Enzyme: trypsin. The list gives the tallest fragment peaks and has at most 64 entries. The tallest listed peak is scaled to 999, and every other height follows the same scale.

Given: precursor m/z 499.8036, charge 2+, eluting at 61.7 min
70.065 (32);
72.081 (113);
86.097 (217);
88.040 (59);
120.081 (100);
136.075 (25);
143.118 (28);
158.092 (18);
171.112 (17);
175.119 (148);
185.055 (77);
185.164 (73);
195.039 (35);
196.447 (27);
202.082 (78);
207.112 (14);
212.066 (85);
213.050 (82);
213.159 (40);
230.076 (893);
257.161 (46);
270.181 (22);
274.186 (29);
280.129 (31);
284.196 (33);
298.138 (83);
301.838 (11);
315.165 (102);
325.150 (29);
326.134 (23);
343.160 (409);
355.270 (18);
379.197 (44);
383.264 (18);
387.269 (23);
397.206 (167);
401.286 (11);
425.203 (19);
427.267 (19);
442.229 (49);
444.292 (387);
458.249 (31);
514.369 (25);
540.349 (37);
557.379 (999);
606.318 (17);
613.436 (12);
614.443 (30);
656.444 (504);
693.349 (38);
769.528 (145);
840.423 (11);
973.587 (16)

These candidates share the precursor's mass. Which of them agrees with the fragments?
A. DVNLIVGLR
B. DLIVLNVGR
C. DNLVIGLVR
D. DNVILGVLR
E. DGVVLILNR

Best fit: C

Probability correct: 99%
Peak annotations: y(1) at 175.119 | y(2) at 274.186 | y(3) at 387.269 | y(4) at 444.292 | y(5) at 557.379 | y(6) at 656.444 | y(7) at 769.528 | b(2) at 230.076 | b(3) at 343.160 | b(4) at 442.229 | y(1)-NH3 at 158.092 | y(2)-NH3 at 257.161 | y(4)-NH3 at 427.267 | y(5)-NH3 at 540.349 | b(2)-H2O at 212.066 | b(2)-NH3 at 213.050 | b(3)-H2O at 325.150 | b(3)-NH3 at 326.134 | b(4)-NH3 at 425.203 | a(1) at 88.040 | a(2) at 202.082 | a(3) at 315.165 | IG-CO internal at 143.118 | IG internal at 171.112 | LV-CO internal at 185.164 | LV internal at 213.159 | VIG internal at 270.181 | IGL internal at 284.196 | LVIG internal at 383.264 | immonium V at 72.081 | immonium L/I at 86.097